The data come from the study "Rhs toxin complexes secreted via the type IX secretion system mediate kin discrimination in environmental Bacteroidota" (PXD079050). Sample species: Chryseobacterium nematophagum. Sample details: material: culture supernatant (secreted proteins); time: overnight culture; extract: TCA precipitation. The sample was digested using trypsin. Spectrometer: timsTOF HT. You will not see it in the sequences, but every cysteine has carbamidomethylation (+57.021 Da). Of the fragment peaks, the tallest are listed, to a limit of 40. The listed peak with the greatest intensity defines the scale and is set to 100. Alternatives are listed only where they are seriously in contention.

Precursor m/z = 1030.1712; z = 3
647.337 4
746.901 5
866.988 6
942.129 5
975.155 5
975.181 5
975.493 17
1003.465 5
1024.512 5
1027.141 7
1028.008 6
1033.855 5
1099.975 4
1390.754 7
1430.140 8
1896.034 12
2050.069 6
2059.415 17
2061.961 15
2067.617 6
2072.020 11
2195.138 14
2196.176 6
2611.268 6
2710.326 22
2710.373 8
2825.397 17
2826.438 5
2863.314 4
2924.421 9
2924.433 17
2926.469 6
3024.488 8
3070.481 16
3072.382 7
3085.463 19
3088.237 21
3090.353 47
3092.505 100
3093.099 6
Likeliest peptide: LLNSITRPGSDHVTLKYPSDGDEDVNVM(ox)
Reliability: 60%
Assignments: {"866.988": "b16++", "1390.754": "b13", "1896.034": "b17", "2195.138": "b20", "2611.268": "b24", "2710.326": "b25"}